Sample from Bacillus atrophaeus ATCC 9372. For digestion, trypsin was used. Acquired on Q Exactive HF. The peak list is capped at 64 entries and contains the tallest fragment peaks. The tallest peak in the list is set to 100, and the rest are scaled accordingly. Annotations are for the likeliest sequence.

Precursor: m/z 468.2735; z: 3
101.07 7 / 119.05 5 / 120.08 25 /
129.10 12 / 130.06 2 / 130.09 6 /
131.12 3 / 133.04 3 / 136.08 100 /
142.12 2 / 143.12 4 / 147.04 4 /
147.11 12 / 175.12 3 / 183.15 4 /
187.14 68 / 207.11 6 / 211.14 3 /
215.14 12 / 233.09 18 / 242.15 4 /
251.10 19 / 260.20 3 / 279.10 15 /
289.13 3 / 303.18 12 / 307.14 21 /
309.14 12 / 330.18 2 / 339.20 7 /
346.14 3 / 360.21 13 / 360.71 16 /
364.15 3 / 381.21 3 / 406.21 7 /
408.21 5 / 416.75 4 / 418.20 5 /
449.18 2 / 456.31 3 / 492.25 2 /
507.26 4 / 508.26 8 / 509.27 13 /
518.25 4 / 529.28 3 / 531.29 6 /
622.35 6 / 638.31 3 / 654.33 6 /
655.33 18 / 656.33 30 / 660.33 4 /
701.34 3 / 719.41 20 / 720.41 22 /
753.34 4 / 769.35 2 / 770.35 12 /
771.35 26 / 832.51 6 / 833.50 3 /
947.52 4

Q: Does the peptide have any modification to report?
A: No.

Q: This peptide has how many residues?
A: Its length is 13 residues.

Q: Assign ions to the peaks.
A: y1 +K 147.11, y2 +I 260.20, y4 +PV 456.31, y8 832.51, y8 2+ 416.75, b2 +TI 215.14, y1-H2O 129.10, y1-NH3 130.09, a2 187.14, imm Q 101.07

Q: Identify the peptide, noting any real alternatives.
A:
1. TILQDPAAHPVIK 99%
Probably co-isolated: YDFTVC[Carbamidomethyl]K (2+), giving b2 279.10, y2 307.14, y3 406.21, y4 507.26, y5 654.33, y6 769.35